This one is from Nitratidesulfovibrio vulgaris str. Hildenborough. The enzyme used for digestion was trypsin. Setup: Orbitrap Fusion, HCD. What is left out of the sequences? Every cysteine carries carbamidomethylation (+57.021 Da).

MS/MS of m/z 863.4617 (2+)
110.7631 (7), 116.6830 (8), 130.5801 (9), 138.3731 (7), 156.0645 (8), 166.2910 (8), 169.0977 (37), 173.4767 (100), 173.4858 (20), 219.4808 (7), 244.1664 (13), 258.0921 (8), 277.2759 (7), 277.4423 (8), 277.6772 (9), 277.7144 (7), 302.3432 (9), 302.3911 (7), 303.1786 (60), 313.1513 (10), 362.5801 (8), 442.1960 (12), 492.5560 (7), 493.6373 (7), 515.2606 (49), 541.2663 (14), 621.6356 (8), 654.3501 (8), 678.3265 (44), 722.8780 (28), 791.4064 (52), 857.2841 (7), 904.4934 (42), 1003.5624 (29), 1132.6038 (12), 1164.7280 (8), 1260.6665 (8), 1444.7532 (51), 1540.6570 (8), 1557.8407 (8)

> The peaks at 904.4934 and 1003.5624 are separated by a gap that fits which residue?
It works out to 99.0690, which fits valine (V) (residue mass 99.0684).

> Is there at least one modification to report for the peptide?
No.

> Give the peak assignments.
y3 +GAR	303.1786
y5 +PD	515.2606
y6 +Y	678.3265
y7 +L	791.4064
y8 +L	904.4934
y9 +V	1003.5624
y10 +E	1132.6038
y11 +Q	1260.6665
y13 +PS	1444.7532
y13++	722.8780
y14 +L	1557.8407
b2 +AP	169.0977
internal PSQ	313.1513
internal PSQE	442.1960
internal PSQEV	541.2663
internal PSQEVL	654.3501

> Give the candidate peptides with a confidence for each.
* APLPSQEVLLYPDGAR | very strong, 99%

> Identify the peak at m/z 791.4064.
The peak at m/z 791.4064 is assigned to y7, which represents the last 7 residues (LYPDGAR), charge 1+.

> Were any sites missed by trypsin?
The peptide contains none.

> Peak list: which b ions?
b2.

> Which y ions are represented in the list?
y3, y5, y6, y7, y8, y9, y10, y11, y13 and y14.